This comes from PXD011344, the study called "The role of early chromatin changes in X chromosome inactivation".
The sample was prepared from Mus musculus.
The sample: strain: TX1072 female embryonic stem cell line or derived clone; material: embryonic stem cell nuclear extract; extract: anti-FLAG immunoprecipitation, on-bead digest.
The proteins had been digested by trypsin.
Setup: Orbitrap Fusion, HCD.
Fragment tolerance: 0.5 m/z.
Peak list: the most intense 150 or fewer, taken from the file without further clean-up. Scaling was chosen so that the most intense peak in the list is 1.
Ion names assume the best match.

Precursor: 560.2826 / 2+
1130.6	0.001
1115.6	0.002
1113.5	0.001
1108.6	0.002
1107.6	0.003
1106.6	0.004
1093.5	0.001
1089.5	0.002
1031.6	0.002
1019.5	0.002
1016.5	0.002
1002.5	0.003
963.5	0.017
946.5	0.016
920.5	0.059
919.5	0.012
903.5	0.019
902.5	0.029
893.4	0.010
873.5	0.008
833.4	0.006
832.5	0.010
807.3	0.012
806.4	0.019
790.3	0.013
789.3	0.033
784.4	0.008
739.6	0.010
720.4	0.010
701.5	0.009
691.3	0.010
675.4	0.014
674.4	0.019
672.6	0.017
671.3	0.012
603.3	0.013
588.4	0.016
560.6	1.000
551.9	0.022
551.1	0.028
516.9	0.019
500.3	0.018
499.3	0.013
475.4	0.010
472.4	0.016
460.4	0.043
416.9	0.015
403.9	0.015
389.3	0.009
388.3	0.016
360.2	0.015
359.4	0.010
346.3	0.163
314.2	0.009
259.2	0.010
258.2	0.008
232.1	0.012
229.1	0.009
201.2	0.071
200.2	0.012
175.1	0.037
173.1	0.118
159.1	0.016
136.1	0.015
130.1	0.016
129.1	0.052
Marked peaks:
175.1  y1 +R
388.3  y3 +GR
691.3  y6 +ACE
346.3  y6^2+
806.4  y7 +D
403.9  y7^2+
919.5  y8 +L
460.4  y8^2+
516.9  y9^2+ +L
201.2  b2 +SL
500.3  b5 +LDA
789.3  b8 +CEG
499.3  y4-18
902.5  y8-17
173.1  a2
551.1  parent-18^2+
790.3  b8 isotope
807.3  y7 isotope
903.5  y8-17 isotope
Call: SLLDACEGRR
Estimated confidence: almost certain
Other possibilities: none close
PTMs: none
Elemental formula: C44H78N16O16S
Calculated monoisotopic mass: 1118.5502 Da
Error: +0.4 ppm
Bonds covered: 8 of 9
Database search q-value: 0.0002
From protein: Spectrin beta chain, non-erythrocytic 1 (Sptbn1, Q62261)
Measured neutral mass: 1118.551 Da